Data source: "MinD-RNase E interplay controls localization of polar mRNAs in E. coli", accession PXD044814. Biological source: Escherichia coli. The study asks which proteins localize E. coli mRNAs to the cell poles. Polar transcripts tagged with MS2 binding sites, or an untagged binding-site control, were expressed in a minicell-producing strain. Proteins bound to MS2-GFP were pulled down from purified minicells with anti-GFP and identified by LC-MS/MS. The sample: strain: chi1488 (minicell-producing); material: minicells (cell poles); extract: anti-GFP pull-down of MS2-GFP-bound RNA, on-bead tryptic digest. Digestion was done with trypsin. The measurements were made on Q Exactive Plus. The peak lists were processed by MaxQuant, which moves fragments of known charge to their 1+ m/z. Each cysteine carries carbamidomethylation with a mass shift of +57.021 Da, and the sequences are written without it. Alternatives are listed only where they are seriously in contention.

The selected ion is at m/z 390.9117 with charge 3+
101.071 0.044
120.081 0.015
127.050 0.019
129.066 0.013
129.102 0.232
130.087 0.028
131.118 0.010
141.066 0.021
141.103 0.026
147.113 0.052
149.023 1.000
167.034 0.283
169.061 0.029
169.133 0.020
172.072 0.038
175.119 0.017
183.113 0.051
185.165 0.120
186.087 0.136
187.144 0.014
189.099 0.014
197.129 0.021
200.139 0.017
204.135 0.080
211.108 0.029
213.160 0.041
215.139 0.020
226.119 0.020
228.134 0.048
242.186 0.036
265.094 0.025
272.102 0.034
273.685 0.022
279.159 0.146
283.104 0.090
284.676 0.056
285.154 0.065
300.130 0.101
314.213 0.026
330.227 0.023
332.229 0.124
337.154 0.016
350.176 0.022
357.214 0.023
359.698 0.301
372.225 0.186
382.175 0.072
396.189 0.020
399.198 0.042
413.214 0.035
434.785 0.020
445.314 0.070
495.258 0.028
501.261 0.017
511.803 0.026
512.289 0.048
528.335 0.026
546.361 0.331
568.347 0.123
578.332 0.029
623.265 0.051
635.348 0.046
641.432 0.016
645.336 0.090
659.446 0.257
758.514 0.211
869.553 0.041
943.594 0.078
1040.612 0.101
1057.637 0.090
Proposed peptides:
- INGQVITIKGK	confident
Molecular formula: C52H95N15O15
Calculated monoisotopic mass: 1169.7132 Da
Precursor mass error: +0.1 ppm
Cleavages seen: 10 of 10
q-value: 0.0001
From protein: Large ribosomal subunit protein uL6 (rplF, P0AG57)
Location: 19-29
Neutral mass: 1169.713 Da
Order not fixed by the main ion series: none
Peak annotations: 101.07 imm. Q | 129.10 y(1)-H2O | 130.09 y(1)-NH3 | 147.11 y(1) | 200.14 a(2) | 204.14 y(2) | 211.11 b(2)-NH3 | 228.13 b(2) | 273.69 y(5) 2+ | 285.15 b(3) | 300.13 internal-NGQ | 330.23 y(6) 2+ | 332.23 y(3) | 396.19 b(4)-NH3 | 399.20 internal-NGQV | 413.21 b(4) | 434.79 y(8)-H2O 2+ | 445.31 y(4) | 495.26 b(5)-NH3 | 546.36 y(5) | 641.43 y(6)-H2O | 659.45 y(6) | 758.51 y(7) | 869.55 y(8)-NH3 | 943.59 y(9) | 1040.61 y(10)-NH3 | 1057.64 y(10)